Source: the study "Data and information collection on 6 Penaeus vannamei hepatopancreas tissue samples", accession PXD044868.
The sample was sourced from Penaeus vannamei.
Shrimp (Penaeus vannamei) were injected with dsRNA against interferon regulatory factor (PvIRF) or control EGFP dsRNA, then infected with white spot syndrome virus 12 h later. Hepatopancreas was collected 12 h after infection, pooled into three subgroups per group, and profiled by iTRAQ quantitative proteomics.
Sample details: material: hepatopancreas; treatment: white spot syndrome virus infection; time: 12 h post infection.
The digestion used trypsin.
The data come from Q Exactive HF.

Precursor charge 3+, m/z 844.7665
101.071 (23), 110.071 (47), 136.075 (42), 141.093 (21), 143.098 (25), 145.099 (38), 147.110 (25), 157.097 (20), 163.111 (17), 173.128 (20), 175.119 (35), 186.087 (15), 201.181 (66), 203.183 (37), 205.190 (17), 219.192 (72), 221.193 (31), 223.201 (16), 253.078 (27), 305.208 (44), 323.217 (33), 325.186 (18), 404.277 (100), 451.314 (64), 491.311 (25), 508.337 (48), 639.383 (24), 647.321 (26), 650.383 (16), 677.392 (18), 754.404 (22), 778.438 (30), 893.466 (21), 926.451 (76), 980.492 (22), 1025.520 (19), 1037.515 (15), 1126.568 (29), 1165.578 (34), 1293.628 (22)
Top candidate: [iTRAQ8plex]-VSWTN[Deamidated]SGQQITVGDDMGK[iTRAQ8plex] (confident)
Chemical formula: C94[13C]14H174N28[15N]2O37S | Calculated monoisotopic mass: 2531.2787 Da | Mass error: -0.4 ppm | Explained intensity: 48% | Backbone bonds with an ion: 16 of 17 | Observed mass: 2531.278 Da | Residues the ladder does not order: G13-D14
Ion assignments: 101.07 imm Q, 157.10 int(VG), 186.09 int(GQ), 404.28 b(1), 451.31 y(1), 491.31 b(2), 508.34 y(2), 639.38 y(3), 677.39 b(3), 754.40 y(4), 778.44 b(4), 893.47 b(5), 926.45 y(6), 980.49 b(6), 1025.52 y(7), 1037.52 b(7), 1126.57 y(8), 1165.58 b(8), 1293.63 b(9)